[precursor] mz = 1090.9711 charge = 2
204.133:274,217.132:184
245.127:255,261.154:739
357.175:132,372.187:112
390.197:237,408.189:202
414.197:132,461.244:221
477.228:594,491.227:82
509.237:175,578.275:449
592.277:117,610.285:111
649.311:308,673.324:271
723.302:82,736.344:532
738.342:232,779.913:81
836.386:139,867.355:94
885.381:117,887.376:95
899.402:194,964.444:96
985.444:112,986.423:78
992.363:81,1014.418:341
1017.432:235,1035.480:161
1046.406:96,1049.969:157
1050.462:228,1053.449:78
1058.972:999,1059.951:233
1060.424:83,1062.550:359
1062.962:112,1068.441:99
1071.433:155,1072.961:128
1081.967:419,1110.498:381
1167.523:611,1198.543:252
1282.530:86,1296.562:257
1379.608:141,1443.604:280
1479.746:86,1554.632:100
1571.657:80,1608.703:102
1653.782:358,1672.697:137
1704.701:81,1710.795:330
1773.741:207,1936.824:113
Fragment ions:
mz,ion
204.13,y_1+ +K[Carbamidomethyl]
261.15,y_2+ +G
390.20,y_3+ +E
477.23,y_4+ +S
578.28,y_5+ +T
649.31,y_6+ +A
736.34,y_7+ +S
899.40,y_8+ +Y
1110.50,y_10+ +PN
1167.52,y_11+ +G
1296.56,y_12+ +E
1443.60,y_13+ +M[Oxidation]
1571.66,y_14+ +Q
1672.70,y_15+ +T
1773.74,y_16+ +T
887.38,y_16++
1936.82,y_17+ +Y
1017.43,y_18++ +P
245.13,b_2+ +FP
408.19,b_3+ +Y
509.24,b_4+ +T
610.29,b_5+ +T
738.34,b_6+ +Q
885.38,b_7+ +M[Oxidation]
1014.42,b_8+ +E
1071.43,b_9+ +G
1282.53,b_11+ +PN
1704.70,b_15+
372.19,y_3-H2O+
1379.61,y_13-CH4SO+
1554.63,y_14-NH3+
1608.70,y_15-CH4SO+
491.23,b_4-H2O+
592.28,b_5-H2O+
217.13,a_2+
986.42,a_8+
1058.97,parent-CH4SO++
1081.97,parent-H2O++
Putative peptide: FPYTTQM[Oxidation]EGPNYSATSEGK[Carbamidomethyl]
Estimated confidence: 70%
Precursor neutral mass: 2179.928 Da

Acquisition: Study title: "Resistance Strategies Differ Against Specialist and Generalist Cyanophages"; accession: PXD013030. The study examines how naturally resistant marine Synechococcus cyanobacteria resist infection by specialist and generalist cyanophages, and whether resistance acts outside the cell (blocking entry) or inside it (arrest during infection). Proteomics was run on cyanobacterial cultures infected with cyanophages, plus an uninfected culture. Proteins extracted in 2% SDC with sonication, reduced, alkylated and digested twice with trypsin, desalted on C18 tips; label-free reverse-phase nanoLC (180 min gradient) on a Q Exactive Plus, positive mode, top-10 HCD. Experimental condition: organism: Synechococcus; treatment: cyanophage infection. For digestion, trypsin was used. The fragments were produced by HCD.